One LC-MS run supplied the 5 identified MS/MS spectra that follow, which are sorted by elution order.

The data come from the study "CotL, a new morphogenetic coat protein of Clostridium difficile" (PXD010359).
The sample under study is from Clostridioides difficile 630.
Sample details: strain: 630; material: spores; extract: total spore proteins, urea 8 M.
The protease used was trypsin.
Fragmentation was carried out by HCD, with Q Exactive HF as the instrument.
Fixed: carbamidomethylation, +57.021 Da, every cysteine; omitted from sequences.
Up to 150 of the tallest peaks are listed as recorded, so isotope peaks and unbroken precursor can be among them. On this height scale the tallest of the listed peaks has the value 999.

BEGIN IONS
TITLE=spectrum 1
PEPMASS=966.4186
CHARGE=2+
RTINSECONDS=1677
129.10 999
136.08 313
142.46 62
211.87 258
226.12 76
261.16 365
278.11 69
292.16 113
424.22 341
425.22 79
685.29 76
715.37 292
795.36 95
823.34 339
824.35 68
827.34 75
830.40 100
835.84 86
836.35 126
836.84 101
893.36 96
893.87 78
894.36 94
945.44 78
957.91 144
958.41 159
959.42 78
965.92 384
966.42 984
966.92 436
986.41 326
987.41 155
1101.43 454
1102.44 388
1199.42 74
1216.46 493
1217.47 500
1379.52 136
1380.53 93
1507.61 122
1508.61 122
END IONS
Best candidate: CERDYVYDDYKYNK at M+1 (prob. 99%)
PTMs: only the fixed ones
Labelled peaks: 129.10 is y1-H2O; 136.08 is immonium Y; 261.16 is y2; 278.11 is YN internal; 292.16 is YK internal; 424.22 is y3; 425.22 is y3 13C; 715.37 is y5; 823.34 is b6; 824.35 is b6 13C; 827.34 is b12-NH3^2; 830.40 is y6; 835.84 is b12^2; 836.35 is b12^2 13C; 836.84 is b12^2 13C2; 945.44 is y7; 958.41 is a7; 959.42 is a7 13C; 965.92 is precursor^2; 966.42 is precursor^2 13C; 966.92 is precursor^2 13C2; 986.41 is b7; 987.41 is b7 13C; 1101.43 is b8; 1102.44 is b8 13C; 1199.42 is b9-NH3; 1216.46 is b9; 1217.47 is b9 13C; 1379.52 is b10; 1380.53 is b10 13C; 1507.61 is b11; 1508.61 is b11 13C

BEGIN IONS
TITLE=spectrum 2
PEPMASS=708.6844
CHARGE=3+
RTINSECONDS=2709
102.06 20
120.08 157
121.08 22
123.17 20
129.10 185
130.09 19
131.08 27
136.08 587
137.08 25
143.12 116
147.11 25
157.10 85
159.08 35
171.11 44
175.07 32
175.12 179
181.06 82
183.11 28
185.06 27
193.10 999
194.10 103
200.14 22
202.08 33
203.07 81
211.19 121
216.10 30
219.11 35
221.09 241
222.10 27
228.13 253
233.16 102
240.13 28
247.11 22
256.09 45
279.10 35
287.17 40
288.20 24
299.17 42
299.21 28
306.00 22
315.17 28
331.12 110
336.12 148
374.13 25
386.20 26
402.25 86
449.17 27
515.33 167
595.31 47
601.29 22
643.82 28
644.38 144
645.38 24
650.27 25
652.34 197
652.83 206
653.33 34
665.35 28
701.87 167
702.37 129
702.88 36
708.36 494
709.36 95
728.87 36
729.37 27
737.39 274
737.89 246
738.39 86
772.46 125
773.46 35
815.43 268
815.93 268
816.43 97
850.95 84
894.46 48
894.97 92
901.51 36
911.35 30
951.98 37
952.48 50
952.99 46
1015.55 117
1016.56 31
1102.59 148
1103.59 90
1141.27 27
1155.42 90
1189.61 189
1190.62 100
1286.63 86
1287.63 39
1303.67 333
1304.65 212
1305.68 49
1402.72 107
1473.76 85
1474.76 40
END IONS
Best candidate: GYDSAGVAVNSSNEKELNIR at M+1 (prob. 99%)
PTMs: none
Labelled peaks: 102.06 is immonium E; 129.10 is GV-CO internal; 131.08 is SA-CO internal; 136.08 is immonium Y; 137.08 is immonium Y 13C; 143.12 is VA-CO internal; 157.10 is GV internal; 159.08 is SA internal; 171.11 is VA internal; 175.07 is SS internal; 175.12 is y1; 185.06 is DS-H2O internal; 193.10 is a2; 194.10 is a2 13C; 200.14 is LN-CO internal; 202.08 is NS internal; 203.07 is DS internal; 216.10 is SAG internal; 221.09 is b2; 222.10 is b2 13C; 228.13 is LN internal; 279.10 is YD internal; 288.20 is y2; 299.17 is AGVA internal; 315.17 is SAGV internal; 331.12 is SNE internal; 336.12 is b3; 402.25 is y3; 515.33 is y4; 595.31 is y10^2; 643.82 is y11-NH3^2; 644.38 is y5; 650.27 is b7; 652.34 is y11^2; 701.87 is y12^2; 702.37 is y12^2 13C; 728.87 is y13-NH3^2; 729.37 is y13-NH3^2 13C; 737.39 is y13^2; 737.89 is y13^2 13C; 738.39 is y13^2 13C2; 772.46 is y6; 773.46 is y6 13C; 815.43 is y15^2; 815.93 is y15^2 13C; 816.43 is y15^2 13C2; 850.95 is y16^2; 894.46 is y17^2; 894.97 is y17^2 13C; 901.51 is y7; 951.98 is y18^2; 952.48 is y18^2 13C; 1015.55 is y8; 1016.56 is y8 13C; 1102.59 is y9; 1103.59 is y9 13C; 1189.61 is y10; 1190.62 is y10 13C; 1286.63 is y11-NH3; 1287.63 is y11-NH3 13C; 1303.67 is y11; 1402.72 is y12; 1473.76 is y13; 1474.76 is y13 13C

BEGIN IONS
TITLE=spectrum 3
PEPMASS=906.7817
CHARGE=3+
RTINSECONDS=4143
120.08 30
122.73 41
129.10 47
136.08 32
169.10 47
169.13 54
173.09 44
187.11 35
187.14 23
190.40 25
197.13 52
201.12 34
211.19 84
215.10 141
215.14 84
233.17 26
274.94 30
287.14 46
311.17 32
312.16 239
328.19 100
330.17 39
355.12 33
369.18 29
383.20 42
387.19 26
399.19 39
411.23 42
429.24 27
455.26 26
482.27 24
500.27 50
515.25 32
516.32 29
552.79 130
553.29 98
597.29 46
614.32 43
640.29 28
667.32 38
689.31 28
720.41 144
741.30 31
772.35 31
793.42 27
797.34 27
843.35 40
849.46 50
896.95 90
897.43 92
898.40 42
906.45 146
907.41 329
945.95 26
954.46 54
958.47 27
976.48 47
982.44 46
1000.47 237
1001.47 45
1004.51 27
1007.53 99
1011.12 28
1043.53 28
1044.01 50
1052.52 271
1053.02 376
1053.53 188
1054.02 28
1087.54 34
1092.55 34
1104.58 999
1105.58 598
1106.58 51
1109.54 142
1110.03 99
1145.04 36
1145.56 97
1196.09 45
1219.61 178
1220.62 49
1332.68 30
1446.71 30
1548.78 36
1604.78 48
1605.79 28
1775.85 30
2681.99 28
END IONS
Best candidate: VDLTANPVDSTGTNLDPSAEGFRVNK at M+1 (prob. 98%)
PTMs: none
Labelled peaks: 120.08 is immonium F; 129.10 is y1-H2O; 169.13 is PV-CO internal; 173.09 is TA internal; 187.11 is a2; 187.14 is LT-CO internal; 197.13 is PV internal; 215.10 is b2; 215.14 is LT internal; 287.14 is TAN internal; 311.17 is NPV internal; 312.16 is PVD internal; 328.19 is b3; 330.17 is DLT internal; 399.19 is PVDS internal; 411.23 is b4-H2O; 429.24 is b4; 482.27 is b5-H2O; 500.27 is b5; 516.32 is y4; 552.79 is y10^2; 553.29 is y10^2 13C; 597.29 is b6-NH3; 614.32 is b6; 720.41 is y6; 793.42 is b8-NH3; 849.46 is y7; 896.95 is y17^2; 906.45 is precursor^3; 945.95 is y18-NH3^2; 954.46 is y18^2; 1007.53 is y9; 1043.53 is y20-H2O^2; 1044.01 is y20-NH3^2; 1052.52 is y20^2; 1053.02 is y20^2 13C; 1053.53 is y20^2 13C2; 1087.54 is y10-NH3; 1104.58 is y10; 1105.58 is y10 13C; 1106.58 is y10 13C2; 1109.54 is y21^2; 1110.03 is y21^2 13C; 1145.04 is y22^2; 1219.61 is y11; 1220.62 is y11 13C; 1332.68 is y12; 1446.71 is y13; 1604.78 is y15; 1605.79 is y15 13C; 1775.85 is y17-NH3

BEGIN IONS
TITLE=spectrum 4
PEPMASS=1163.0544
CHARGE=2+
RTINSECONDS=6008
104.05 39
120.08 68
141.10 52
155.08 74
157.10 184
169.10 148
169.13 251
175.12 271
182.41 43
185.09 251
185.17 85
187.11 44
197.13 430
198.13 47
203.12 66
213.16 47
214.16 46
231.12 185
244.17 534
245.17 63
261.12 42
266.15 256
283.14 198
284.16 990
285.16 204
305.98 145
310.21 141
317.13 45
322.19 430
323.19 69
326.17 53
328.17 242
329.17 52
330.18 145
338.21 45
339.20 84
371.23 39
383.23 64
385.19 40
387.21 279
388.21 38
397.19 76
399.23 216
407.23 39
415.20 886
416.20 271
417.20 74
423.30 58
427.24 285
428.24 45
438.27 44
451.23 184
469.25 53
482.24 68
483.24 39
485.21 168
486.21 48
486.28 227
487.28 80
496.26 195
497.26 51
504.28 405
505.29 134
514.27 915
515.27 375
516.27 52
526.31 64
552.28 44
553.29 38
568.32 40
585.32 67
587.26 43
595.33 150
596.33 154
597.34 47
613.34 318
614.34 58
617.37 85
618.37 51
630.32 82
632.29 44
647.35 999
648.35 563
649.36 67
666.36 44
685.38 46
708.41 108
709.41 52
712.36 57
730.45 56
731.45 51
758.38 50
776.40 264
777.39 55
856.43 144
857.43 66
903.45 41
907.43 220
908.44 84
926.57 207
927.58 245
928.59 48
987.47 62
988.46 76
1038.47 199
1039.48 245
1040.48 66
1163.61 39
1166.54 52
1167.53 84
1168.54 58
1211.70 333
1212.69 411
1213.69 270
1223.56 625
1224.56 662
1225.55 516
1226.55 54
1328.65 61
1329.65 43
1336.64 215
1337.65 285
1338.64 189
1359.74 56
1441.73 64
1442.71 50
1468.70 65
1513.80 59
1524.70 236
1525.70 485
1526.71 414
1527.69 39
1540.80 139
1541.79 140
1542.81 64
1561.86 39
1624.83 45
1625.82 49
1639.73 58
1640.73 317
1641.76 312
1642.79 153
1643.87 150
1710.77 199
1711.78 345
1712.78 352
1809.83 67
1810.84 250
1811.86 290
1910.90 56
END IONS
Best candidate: SPVMVVADGMIGQMMEPVEFR at M+2 (prob. 99%)
PTMs: none
Labelled peaks: 104.05 is immonium M; 120.08 is immonium F; 157.10 is a2; 169.13 is PV-CO internal; 175.12 is y1; 185.09 is b2; 197.13 is PV internal; 198.13 is PV internal 13C; 203.12 is VM-CO internal; 231.12 is VM internal; 266.15 is b3-H2O; 284.16 is b3; 285.16 is b3 13C; 317.13 is GQM internal; 322.19 is y2; 323.19 is y2 13C; 326.17 is EPV internal; 330.18 is VMV internal; 387.21 is a4; 388.21 is a4 13C; 397.19 is b4-H2O; 415.20 is b4; 416.20 is b4 13C; 427.24 is PVMV internal; 428.24 is PVMV internal 13C; 451.23 is y3; 486.28 is a5; 487.28 is a5 13C; 496.26 is b5-H2O; 497.26 is b5-H2O 13C; 514.27 is b5; 515.27 is b5 13C; 526.31 is PVMVV internal; 595.33 is b6-H2O; 596.33 is b6-H2O 13C; 597.34 is b6-H2O 13C2; 613.34 is b6; 614.34 is b6 13C; 630.32 is y5-NH3; 647.35 is y5; 648.35 is y5 13C; 649.36 is y5 13C2; 666.36 is b7-H2O; 758.38 is y6-H2O; 776.40 is y6; 856.43 is b9; 857.43 is b9 13C; 907.43 is y7; 987.47 is b10; 988.46 is b10 13C; 1038.47 is y8; 1039.48 is y8 13C; 1040.48 is y8 13C2; 1166.54 is y9; 1167.53 is y9 13C; 1168.54 is y9 13C2; 1223.56 is y10; 1224.56 is y10 13C; 1225.55 is y10 13C2; 1226.55 is y10 13C3; 1336.64 is y11; 1337.65 is y11 13C; 1338.64 is y11 13C2; 1524.70 is y13; 1525.70 is y13 13C; 1526.71 is y13 13C2; 1639.73 is y14; 1640.73 is y14 13C; 1710.77 is y15; 1711.78 is y15 13C; 1712.78 is y15 13C2; 1809.83 is y16; 1810.84 is y16 13C; 1811.86 is y16 13C2

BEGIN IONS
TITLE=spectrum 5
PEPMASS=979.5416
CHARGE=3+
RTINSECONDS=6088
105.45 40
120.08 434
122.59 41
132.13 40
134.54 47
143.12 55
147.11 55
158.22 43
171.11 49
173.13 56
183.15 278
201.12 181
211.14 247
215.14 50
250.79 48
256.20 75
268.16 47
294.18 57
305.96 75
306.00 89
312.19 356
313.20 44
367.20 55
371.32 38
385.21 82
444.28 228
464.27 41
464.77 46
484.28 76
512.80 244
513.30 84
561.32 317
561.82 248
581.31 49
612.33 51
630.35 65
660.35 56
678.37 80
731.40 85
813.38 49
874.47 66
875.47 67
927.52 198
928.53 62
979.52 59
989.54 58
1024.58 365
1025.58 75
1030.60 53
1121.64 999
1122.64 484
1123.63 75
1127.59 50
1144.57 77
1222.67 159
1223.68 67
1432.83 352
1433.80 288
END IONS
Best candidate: SLTTVQGLQSEIFVPITPPPVWTPVTK at M+1 (prob. 85%)
PTMs: none
Labelled peaks: 120.08 is immonium F; 143.12 is GL-CO internal; 147.11 is y1; 171.11 is GL internal; 173.13 is a2; 183.15 is PI-CO internal; 201.12 is b2; 211.14 is PI internal; 215.14 is LT internal; 294.18 is PPV internal; 312.19 is PIT internal; 313.20 is PIT internal 13C; 385.21 is b4-H2O; 444.28 is y4; 464.27 is y8^2; 464.77 is y8^2 13C; 484.28 is b5-H2O; 512.80 is y9^2; 513.30 is y9^2 13C; 561.32 is y10^2; 561.82 is y10^2 13C; 581.31 is PPVWT internal; 612.33 is b6-H2O; 630.35 is b6; 731.40 is y6; 927.52 is y8; 928.53 is y8 13C; 1024.58 is y9; 1025.58 is y9 13C; 1121.64 is y10; 1122.64 is y10 13C; 1144.57 is b11; 1222.67 is y11; 1223.68 is y11 13C; 1432.83 is y13